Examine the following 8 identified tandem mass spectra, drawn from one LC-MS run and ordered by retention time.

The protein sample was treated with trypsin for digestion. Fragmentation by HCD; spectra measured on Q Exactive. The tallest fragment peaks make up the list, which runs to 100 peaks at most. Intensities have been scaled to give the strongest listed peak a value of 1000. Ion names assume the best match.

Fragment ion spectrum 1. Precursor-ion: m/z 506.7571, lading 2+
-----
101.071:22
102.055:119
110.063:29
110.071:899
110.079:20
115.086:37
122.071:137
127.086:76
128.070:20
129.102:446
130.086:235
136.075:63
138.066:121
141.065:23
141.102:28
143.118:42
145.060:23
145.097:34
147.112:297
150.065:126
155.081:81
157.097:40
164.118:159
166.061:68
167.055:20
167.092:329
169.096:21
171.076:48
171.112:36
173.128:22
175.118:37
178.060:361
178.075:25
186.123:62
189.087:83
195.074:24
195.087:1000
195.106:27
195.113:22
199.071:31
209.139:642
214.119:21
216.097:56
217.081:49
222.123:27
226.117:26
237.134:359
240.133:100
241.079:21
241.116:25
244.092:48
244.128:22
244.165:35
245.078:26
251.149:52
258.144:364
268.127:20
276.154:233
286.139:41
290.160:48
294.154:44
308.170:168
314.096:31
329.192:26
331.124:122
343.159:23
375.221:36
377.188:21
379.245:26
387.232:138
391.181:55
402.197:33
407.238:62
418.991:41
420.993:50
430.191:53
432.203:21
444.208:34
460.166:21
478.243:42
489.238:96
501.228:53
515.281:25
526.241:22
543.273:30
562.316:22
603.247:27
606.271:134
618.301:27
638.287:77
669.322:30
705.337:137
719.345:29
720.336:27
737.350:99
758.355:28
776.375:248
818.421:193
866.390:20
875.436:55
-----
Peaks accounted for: 147.112 is y1 +K; 276.154 is y2 +E; 391.181 is y3 +D; 606.271 is y5 +SQ; 776.375 is y7 +GI; 875.436 is y8 +V; 237.134 is b2 +HV; 294.154 is b3 +G; 407.238 is b4 +I; 737.350 is b7 +SQD; 866.390 is b8 +E; 129.102 is y1-H2O; 130.086 is y1-NH3; 258.144 is y2-H2O; 501.228 is y4-H2O; 209.139 is a2; 379.245 is a4; 331.124 is SQD internal; 444.208 is ISQD internal; 460.166 is SQDE internal; 101.071 is immonium Q; 102.055 is immonium E; 110.071 is immonium H
Peptide: HVGISQDEK
How sure: 99%

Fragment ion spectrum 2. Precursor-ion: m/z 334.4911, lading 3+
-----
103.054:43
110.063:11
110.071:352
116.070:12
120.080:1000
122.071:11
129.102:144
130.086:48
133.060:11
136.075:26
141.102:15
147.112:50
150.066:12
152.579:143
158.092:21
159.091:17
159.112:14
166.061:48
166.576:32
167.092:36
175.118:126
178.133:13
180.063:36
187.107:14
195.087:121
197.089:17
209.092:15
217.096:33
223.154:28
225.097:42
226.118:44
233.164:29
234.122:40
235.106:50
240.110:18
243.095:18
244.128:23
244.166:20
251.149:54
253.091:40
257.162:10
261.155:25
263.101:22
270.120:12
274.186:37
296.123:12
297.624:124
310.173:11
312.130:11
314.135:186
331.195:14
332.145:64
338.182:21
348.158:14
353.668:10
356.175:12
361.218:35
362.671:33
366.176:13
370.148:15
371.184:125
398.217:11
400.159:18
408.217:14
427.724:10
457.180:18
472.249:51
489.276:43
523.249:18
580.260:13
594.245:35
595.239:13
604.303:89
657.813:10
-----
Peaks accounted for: 147.112 is y1 +K; 261.155 is y2 +N; 523.249 is y4 +DF; 195.087 is b2 +HG; 332.145 is b3 +H; 166.576 is b3²⁺; 240.110 is b4²⁺ +F; 594.245 is b5 +D; 297.624 is b5²⁺; 129.102 is y1-H2O; 130.086 is y1-NH3; 244.128 is y2-NH3; 314.135 is b3-H2O; 167.092 is a2; 235.106 is FD-CO internal; 263.101 is FD internal; 400.159 is HFD internal; 457.180 is GHFD internal; 110.071 is immonium H; 120.080 is immonium F
Peptide: HGHFDFNK
How sure: 99%

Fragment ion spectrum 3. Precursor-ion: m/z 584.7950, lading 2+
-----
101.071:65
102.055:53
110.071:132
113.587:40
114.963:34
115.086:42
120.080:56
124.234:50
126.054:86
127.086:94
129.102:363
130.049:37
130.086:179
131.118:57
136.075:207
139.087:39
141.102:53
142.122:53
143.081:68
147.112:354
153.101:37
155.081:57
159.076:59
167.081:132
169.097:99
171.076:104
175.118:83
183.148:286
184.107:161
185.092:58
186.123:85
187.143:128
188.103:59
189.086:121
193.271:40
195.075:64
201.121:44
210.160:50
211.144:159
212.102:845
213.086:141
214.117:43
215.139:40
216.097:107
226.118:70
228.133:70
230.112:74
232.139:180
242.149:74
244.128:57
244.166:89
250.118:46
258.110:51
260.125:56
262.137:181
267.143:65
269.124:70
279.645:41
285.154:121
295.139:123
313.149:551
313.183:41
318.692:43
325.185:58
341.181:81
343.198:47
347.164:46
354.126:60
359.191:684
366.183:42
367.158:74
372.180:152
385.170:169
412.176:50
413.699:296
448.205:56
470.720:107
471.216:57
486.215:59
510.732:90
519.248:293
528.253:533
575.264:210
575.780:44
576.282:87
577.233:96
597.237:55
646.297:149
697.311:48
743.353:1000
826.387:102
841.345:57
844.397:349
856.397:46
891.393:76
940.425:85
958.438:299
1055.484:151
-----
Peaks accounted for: 147.112 is y1 +K; 262.137 is y2 +D; 359.191 is y3 +P; 575.264 is y5 +SE; 646.297 is y6 +A; 743.353 is y7 +P; 372.180 is y7²⁺; 844.397 is y8 +T; 958.438 is y9 +N; 1055.484 is y10 +P; 528.253 is y10²⁺; 211.144 is b2 +IP; 325.185 is b3 +N; 129.102 is y1-H2O; 130.086 is y1-NH3; 244.128 is y2-H2O; 341.181 is y3-H2O; 826.387 is y8-H2O; 413.699 is y8-H2O²⁺; 940.425 is y9-H2O; 470.720 is y9-H2O²⁺; 471.216 is y9-NH3²⁺; 519.248 is y10-H2O²⁺; 183.148 is a2; 575.780 is precursor-H2O²⁺; 576.282 is precursor-NH3²⁺; 141.102 is PA-CO internal; 159.076 is AS internal; 169.097 is PA internal; 184.107 is PN-CO internal; 185.092 is PD-CO internal; 188.103 is NT-CO internal; 212.102 is PN internal; 213.086 is PD internal; 216.097 is NT internal; 295.139 is PNT-H2O internal; 313.149 is PNT internal; 385.170 is PASE internal; 102.055 is immonium E
Peptide: IPNTPASEPDK
How sure: 99%

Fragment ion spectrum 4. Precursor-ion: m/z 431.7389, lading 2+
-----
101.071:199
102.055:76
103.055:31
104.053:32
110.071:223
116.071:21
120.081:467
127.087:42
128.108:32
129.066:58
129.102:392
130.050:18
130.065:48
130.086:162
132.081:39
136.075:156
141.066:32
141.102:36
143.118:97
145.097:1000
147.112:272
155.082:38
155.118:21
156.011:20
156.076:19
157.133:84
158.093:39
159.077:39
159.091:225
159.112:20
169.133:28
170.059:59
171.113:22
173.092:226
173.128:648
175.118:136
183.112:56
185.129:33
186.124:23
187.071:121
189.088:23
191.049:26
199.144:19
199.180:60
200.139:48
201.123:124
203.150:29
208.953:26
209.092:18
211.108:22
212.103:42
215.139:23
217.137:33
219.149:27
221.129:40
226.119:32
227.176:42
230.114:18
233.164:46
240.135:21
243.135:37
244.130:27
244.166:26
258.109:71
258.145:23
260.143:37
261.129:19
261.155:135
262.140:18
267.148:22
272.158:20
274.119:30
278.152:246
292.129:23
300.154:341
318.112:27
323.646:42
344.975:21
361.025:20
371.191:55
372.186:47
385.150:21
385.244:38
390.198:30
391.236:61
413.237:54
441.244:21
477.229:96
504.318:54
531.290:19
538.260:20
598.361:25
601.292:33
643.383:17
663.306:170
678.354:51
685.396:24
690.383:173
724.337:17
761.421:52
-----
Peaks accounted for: 147.112 is y1 +K; 278.152 is y2 +M; 391.236 is y3 +I; 504.318 is y4 +L; 690.383 is y6 +GE; 761.421 is y7 +A; 173.092 is b2 +TA; 230.114 is b3 +G; 129.102 is y1-H2O; 130.086 is y1-NH3; 260.143 is y2-H2O; 261.129 is y2-NH3; 155.082 is b2-H2O; 212.103 is b3-H2O; 145.097 is a2; 258.109 is AGE internal; 300.154 is GEL internal; 371.191 is AGEL internal; 413.237 is GELI internal; 102.055 is immonium E; 104.053 is immonium M
Peptide: TAGELIMK
How sure: 99%

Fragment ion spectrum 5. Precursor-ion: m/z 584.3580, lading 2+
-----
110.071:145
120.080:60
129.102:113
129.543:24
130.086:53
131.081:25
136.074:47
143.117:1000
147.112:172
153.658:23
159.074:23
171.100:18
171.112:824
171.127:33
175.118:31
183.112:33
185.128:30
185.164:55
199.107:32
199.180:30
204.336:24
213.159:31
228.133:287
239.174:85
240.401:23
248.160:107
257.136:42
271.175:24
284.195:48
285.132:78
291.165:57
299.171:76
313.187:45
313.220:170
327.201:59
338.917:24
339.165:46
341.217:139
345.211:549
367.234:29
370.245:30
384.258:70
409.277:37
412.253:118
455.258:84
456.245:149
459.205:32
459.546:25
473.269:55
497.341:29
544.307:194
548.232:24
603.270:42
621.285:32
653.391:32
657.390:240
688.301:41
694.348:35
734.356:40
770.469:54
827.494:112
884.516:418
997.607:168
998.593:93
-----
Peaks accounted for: 147.112 is y1 +K; 248.160 is y2 +T; 345.211 is y3 +P; 473.269 is y4 +Q; 544.307 is y5 +A; 657.390 is y6 +L; 770.469 is y7 +L; 827.494 is y8 +G; 884.516 is y9 +G; 997.607 is y10 +L; 171.112 is b2 +AV; 284.195 is b3 +L; 341.217 is b4 +G; 129.102 is y1-H2O; 130.086 is y1-NH3; 327.201 is y3-H2O; 455.258 is y4-H2O; 456.245 is y4-NH3; 143.117 is a2; 313.220 is a4; 185.128 is LA internal; 185.164 is VL-CO internal; 199.107 is PT internal; 213.159 is VL internal; 228.133 is LGG internal; 313.187 is LAQ internal
Peptide: AVLGGLLAQPTK
How sure: 99%

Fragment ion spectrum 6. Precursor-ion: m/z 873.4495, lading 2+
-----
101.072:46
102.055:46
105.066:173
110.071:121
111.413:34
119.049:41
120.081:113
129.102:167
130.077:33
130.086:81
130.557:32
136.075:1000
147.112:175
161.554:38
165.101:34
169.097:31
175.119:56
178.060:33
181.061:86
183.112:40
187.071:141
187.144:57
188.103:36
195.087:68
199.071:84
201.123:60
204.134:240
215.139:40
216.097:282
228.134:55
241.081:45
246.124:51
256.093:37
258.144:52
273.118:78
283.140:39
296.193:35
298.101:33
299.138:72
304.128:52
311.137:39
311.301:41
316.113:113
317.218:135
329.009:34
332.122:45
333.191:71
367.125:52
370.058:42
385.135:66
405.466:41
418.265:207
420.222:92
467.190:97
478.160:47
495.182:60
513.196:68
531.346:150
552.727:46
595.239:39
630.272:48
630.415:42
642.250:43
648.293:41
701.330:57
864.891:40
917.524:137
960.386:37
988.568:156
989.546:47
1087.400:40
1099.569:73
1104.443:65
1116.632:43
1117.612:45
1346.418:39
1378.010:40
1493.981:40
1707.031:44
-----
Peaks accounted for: 147.112 is y1 +K; 204.134 is y2 +G; 317.218 is y3 +I; 418.265 is y4 +T; 531.346 is y5 +L; 630.415 is y6 +V; 917.524 is y9 +GET; 988.568 is y10 +A; 1116.632 is y11 +Q; 216.097 is b2 +SQ; 273.118 is b3 +G; 630.272 is b6 +EEV; 129.102 is y1-H2O; 130.086 is y1-NH3; 199.071 is b2-NH3; 256.093 is b3-NH3; 385.135 is b4-NH3; 513.196 is b5-H2O; 188.103 is a2; 298.101 is GEE-H2O internal; 316.113 is GEE internal; 101.072 is immonium Q; 102.055 is immonium E
Peptide: SQGEEVQAGETVLTIGK
How sure: 99%

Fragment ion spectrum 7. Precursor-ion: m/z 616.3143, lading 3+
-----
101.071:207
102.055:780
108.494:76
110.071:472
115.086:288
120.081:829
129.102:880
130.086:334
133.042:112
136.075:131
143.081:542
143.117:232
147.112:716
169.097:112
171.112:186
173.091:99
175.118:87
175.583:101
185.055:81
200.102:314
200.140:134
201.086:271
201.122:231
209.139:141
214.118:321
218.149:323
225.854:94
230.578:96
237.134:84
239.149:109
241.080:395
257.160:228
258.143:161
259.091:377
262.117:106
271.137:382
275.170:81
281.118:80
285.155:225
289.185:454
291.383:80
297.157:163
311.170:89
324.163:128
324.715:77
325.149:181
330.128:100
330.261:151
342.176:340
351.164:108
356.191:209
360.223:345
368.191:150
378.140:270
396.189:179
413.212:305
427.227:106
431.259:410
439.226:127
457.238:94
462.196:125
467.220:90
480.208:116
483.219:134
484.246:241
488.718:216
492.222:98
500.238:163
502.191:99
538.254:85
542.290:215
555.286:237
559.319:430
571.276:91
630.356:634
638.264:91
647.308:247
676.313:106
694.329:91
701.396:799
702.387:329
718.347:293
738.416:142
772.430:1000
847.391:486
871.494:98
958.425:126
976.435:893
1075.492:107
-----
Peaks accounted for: 147.112 is y1 +K; 218.149 is y2 +A; 289.185 is y3 +A; 360.223 is y4 +A; 431.259 is y5 +A; 559.319 is y6 +Q; 630.356 is y7 +A; 701.396 is y8 +A; 772.430 is y9 +A; 871.494 is y10 +V; 257.160 is b2 +KQ; 500.238 is b4 +EN; 647.308 is b5 +F; 324.163 is b5²⁺; 718.347 is b6 +A; 847.391 is b7 +E; 976.435 is b8 +E; 488.718 is b8²⁺; 1075.492 is b9 +V; 538.254 is b9²⁺; 129.102 is y1-H2O; 130.086 is y1-NH3; 200.140 is y2-H2O; 201.122 is y2-NH3; 542.290 is y6-NH3; 239.149 is b2-H2O; 120.081 is b2-H2O²⁺; 368.191 is b3-H2O; 483.219 is b4-NH3; 351.164 is b6-NH3²⁺; 958.425 is b8-H2O; 480.208 is b8-NH3²⁺; 115.086 is AA-CO internal; 143.081 is AA internal; 143.117 is VA-CO internal; 171.112 is VA internal; 173.091 is AE-CO internal; 200.102 is AQ internal; 201.086 is AE internal; 214.118 is AAA internal; 241.080 is EE-H2O internal; 259.091 is EE internal; 262.117 is NF internal; 271.137 is AAQ internal; 285.155 is AAAA internal; 330.128 is AEE internal; 342.176 is AAAQ internal; 462.196 is ENFA internal; 101.071 is immonium Q; 102.055 is immonium E
Peptide: KQENFAEEVAAAQAAAAK
How sure: 99%

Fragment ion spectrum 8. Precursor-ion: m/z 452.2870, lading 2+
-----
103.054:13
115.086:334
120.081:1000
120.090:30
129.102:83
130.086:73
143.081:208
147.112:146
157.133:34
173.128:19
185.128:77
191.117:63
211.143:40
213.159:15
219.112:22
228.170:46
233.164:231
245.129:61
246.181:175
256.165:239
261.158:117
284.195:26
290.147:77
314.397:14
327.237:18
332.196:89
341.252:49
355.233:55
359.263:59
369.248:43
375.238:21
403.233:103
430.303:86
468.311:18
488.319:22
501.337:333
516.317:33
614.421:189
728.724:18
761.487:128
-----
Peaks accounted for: 147.112 is y1 +K; 246.181 is y2 +V; 359.263 is y3 +I; 430.303 is y4 +A; 501.337 is y5 +A; 614.421 is y6 +L; 761.487 is y7 +F; 143.081 is b2 +AA; 290.147 is b3 +F; 403.233 is b4 +L; 129.102 is y1-H2O; 130.086 is y1-NH3; 228.170 is y2-H2O; 341.252 is y3-H2O; 115.086 is a2; 375.238 is a4; 157.133 is LA-CO internal; 185.128 is LA internal; 191.117 is AF-CO internal; 213.159 is IV internal; 219.112 is AF internal; 233.164 is FL-CO internal; 256.165 is LAA internal; 261.158 is FL internal; 284.195 is AIV internal; 332.196 is AFL internal; 355.233 is AAIV internal; 369.248 is LAAI internal; 120.081 is immonium F
Peptide: AAFLAAIVK
How sure: 99%